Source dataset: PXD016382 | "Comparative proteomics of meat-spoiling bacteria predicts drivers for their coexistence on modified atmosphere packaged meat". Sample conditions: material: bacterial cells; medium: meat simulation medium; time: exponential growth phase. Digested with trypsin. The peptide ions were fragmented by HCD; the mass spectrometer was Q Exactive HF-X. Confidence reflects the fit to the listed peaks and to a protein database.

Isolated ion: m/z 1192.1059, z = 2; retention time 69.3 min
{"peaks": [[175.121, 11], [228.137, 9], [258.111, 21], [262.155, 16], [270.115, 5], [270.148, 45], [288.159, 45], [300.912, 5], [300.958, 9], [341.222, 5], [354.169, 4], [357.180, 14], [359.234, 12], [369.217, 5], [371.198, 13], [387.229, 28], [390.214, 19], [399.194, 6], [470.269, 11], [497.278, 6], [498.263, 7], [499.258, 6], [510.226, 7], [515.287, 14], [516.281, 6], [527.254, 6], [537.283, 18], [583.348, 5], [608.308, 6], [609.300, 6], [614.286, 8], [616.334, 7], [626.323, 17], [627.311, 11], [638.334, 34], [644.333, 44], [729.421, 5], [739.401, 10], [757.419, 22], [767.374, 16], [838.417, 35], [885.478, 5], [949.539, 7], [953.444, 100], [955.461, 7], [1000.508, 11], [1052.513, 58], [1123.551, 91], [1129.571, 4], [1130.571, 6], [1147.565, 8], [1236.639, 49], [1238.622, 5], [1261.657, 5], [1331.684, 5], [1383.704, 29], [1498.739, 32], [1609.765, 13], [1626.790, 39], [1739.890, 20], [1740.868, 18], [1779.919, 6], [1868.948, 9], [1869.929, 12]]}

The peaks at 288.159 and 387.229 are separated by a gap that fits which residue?
Measured gap 99.070 versus residue mass 99.068: a match to valine (V).

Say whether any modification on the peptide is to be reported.
No modifications to list.

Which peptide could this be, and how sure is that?
SSLVQEIQDFLAVDAETFQSR, near certain, 99%

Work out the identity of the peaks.
* 953.44 = y8
* 1123.55 = y10
* 1052.51 = y9
* 1236.64 = y11
* 270.15 = b3-H2O
* 288.16 = b3
* 644.33 = b6
* 1626.79 = y14
* 838.42 = y7
* 638.33 = y5
* 1498.74 = y13
* 1383.70 = y12
* 387.23 = b4
* 757.42 = b7
* 258.11 = int. QE
* 1739.89 = y15
* 390.21 = y3
* 537.28 = y4
* 626.32 = b6-H2O
* 767.37 = y6
* 262.16 = y2
* 515.29 = b5
* 357.18 = int. VQE
* 1609.77 = y14-NH3
* 371.20 = int. QEI
* 359.23 = a4
* 470.27 = int. LVQE
* 1000.51 = b9
* 175.12 = y1
* 627.31 = b6-NH3
* 739.40 = b7-H2O
* 228.14 = int. VQ
* 1147.57 = b10
* 498.26 = b5-NH3
* 616.33 = a6
* 499.26 = int. QEIQ
* 1130.57 = b10-H2O iso1
* 497.28 = b5-H2O
* 885.48 = b8
* 369.22 = b4-H2O
* 729.42 = a7
* 341.22 = int. LVQ
* 1129.57 = b10-H2O